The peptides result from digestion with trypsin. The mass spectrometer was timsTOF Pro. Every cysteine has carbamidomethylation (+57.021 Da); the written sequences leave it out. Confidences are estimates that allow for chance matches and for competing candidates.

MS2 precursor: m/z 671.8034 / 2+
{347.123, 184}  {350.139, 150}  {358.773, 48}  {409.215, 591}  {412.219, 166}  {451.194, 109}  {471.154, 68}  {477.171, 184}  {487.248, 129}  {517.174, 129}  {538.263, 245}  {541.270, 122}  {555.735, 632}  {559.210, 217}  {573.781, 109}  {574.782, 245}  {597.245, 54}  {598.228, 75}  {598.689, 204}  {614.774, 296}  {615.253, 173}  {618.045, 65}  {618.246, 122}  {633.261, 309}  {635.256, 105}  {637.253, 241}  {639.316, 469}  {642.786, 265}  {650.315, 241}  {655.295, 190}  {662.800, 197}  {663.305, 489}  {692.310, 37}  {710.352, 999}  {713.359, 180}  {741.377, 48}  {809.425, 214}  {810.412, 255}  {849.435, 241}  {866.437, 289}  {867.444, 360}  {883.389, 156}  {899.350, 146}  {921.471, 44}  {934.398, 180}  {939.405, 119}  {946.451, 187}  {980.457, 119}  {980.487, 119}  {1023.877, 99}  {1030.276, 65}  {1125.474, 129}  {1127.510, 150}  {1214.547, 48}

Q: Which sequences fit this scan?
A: GGTM[Oxidation]NGVATESFR
Estimated confidence: 0.99

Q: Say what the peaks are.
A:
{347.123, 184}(?)  {350.139, 150}(?)  {358.773, 48}(?)  {409.215, 591}(y3)  {412.219, 166}(?)  {451.194, 109}(?)  {471.154, 68}(?)  {477.171, 184}(b5)  {487.248, 129}(?)  {517.174, 129}(b6-NH3)  {538.263, 245}(y4)  {541.270, 122}(?)  {555.735, 632}(?)  {559.210, 217}(?)  {573.781, 109}(?)  {574.782, 245}(?)  {597.245, 54}(?)  {598.228, 75}(?)  {598.689, 204}(?)  {614.774, 296}(y11(2+))  {615.253, 173}(b7-H2O)  {618.045, 65}(?)  {618.246, 122}(?)  {633.261, 309}(b7)  {635.256, 105}(?)  {637.253, 241}(?)  {639.316, 469}(y5)  {642.786, 265}(?)  {650.315, 241}(?)  {655.295, 190}(?)  {662.800, 197}(precursor-H2O(2+))  {663.305, 489}(precursor-NH3(2+))  {692.310, 37}(?)  {710.352, 999}(y6)  {713.359, 180}(?)  {741.377, 48}(?)  {809.425, 214}(y7)  {810.412, 255}(?)  {849.435, 241}(?)  {866.437, 289}(y8)  {867.444, 360}(?)  {883.389, 156}(?)  {899.350, 146}(?)  {921.471, 44}(?)  {934.398, 180}(b10)  {939.405, 119}(?)  {946.451, 187}(?)  {980.457, 119}(?)  {980.487, 119}(y9)  {1023.877, 99}(?)  {1030.276, 65}(?)  {1125.474, 129}(?)  {1127.510, 150}(y10)  {1214.547, 48}(?)

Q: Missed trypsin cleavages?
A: None.

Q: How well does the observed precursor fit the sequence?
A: The m/z should be 671.8064 in theory, so the error is -4.5 ppm.

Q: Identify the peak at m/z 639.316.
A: Ion y5 is the peak at m/z 639.316: the last 5 residues (TESFR), charge 1+.

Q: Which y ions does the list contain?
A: y3, y4, y5, y6, y7, y8, y9, y10 and y11.